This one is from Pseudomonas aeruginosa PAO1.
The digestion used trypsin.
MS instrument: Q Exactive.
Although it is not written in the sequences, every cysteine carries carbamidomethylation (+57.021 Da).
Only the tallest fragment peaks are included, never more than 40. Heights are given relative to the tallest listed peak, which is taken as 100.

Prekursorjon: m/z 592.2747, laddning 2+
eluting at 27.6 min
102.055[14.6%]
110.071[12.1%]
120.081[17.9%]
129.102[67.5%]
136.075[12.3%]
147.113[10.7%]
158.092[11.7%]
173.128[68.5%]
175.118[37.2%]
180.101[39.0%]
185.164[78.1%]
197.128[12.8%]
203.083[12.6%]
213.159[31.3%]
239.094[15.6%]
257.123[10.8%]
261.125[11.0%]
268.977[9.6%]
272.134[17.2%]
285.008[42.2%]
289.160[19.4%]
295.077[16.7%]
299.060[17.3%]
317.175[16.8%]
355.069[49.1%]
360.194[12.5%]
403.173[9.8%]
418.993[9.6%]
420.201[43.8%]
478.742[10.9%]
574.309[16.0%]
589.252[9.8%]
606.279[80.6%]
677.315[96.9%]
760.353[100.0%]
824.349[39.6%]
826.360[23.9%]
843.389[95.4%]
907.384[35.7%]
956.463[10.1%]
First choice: VLM(ox)M(ox)AWMNR
ID confidence: 99%
Other possibilities: none
Calculated monoisotopic mass: 1182.5348 Da
Precursor mass error: +0.0 ppm
Share of listed intensity explained: 50%
Cleavages seen: 7 of 8
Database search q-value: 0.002
Order not fixed by the main ion series: V1-L2
Peak assignments:
158.092  y1-NH3
175.118  y1
185.164  a2
213.159  b2
272.134  y2-NH3
289.160  y2
360.194  b3
403.173  y3-NH3
420.201  y3
589.252  y4-NH3
606.279  y4
677.315  y5
760.353  y6-CH4SO
824.349  y6
907.384  y7-CH4SO